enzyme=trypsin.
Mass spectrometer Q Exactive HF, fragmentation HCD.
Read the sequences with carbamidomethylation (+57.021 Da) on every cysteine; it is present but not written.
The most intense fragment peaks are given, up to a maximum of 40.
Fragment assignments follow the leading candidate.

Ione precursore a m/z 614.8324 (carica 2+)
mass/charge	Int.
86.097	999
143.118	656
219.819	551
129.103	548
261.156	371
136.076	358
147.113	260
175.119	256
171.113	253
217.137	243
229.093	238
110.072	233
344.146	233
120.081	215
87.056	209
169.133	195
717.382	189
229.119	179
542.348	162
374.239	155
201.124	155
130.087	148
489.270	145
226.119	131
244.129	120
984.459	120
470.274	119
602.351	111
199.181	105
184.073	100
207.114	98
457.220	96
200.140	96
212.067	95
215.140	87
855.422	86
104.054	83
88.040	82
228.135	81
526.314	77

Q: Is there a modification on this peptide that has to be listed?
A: No modifications to list.

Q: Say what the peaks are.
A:
imm. L/I 86.097
a2+ 143.118
y1-H2O+ 129.103
y2+ 261.156
y1+ 147.113
b2+ 171.113
internal NN 229.093
internal DID 344.146
imm. N 87.056
y6+ 717.382
internal ID 229.119
y3+ 374.239
internal ID-CO 201.124
y1-NH3+ 130.087
y4+ 489.270
y2-NH3+ 244.129
y5+ 602.351
internal NI-CO 200.140
b8+ 855.422
imm. D 88.040
internal NI 228.135

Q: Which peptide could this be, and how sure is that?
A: AVNNIDIDINK - 99%